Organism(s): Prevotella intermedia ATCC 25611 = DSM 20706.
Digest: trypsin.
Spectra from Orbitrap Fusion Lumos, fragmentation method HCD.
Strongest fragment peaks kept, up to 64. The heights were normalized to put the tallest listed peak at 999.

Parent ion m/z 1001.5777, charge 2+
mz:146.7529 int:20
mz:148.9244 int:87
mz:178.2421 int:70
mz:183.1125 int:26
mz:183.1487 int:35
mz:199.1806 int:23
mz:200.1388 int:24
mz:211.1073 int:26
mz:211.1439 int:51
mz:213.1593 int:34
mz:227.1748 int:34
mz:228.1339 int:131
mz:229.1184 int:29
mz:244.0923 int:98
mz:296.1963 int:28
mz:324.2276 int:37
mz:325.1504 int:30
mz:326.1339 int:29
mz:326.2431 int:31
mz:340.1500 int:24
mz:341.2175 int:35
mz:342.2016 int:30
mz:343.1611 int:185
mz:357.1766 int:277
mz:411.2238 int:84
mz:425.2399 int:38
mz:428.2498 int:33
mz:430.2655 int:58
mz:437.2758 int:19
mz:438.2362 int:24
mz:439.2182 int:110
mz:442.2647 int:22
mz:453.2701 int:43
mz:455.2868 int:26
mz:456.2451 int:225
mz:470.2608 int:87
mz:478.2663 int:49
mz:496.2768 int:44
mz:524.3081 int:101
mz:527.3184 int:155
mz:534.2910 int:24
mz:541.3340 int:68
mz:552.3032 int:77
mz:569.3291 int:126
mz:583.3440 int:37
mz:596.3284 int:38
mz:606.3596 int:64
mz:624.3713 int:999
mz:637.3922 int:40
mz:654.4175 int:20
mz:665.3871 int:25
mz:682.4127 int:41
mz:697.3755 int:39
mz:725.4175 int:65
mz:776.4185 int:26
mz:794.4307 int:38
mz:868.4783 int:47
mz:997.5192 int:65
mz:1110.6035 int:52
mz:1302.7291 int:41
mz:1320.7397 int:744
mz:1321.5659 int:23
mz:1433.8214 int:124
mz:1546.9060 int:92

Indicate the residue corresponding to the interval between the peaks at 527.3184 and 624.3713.
Delta = 97.0529; match: proline (P) (residue mass 97.0528).

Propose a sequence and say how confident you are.
LNEVLLPIIEE(+14.02)TPPPSVK
Conf.: high, 85%
Could also be: none of these (very low, 15%)

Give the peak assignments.
430.2655 [y_4] | 527.3184 [y_5] | 624.3713 [y_6] | 725.4175 [y_7] | 868.4783 [y_8] | 997.5192 [y_9] | 1110.6035 [y_10] | 1320.7397 [y_12] | 1433.8214 [y_13] | 1546.9060 [y_14] | 228.1339 [b_2] | 357.1766 [b_3] | 456.2451 [b_4] | 569.3291 [b_5] | 682.4127 [b_6] | 606.3596 [y_6-H2O] | 1302.7291 [y_12-H2O] | 211.1073 [b_2-NH3] | 340.1500 [b_3-NH3] | 438.2362 [b_4-H2O] | 439.2182 [b_4-NH3] | 552.3032 [b_5-NH3] | 665.3871 [b_6-NH3] | 200.1388 [a_2] | 428.2498 [a_4] | 541.3340 [a_5] | 654.4175 [a_6] | 183.1487 [int(LP-CO)] | 199.1806 [int(LL-CO)] | 211.1439 [int(LP)] | 213.1593 [int(VL)] | 227.1748 [int(LL)] | 229.1184 [int(EV)] | 244.0923 [int(NE)] | 324.2276 [int(LLP)] | 325.1504 [int(NEV-H2O)] | 326.2431 [int(VLL)] | 342.2016 [int(EVL)] | 343.1611 [int(NEV)] | 453.2701 [int(PIIE)] | 455.2868 [int(EVLL)] | 478.2663 [int(PPPSV)] | 596.3284 [int(PIIEE(+14.02))] | 697.3755 [int(PIIEE(+14.02)T)]

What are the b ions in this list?
b2, b3, b4, b5 and b6.

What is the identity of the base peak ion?
Ion: y_6. m/z: 624.3713. Corresponds to the last 6 residues (PPPSVK), charge 1+.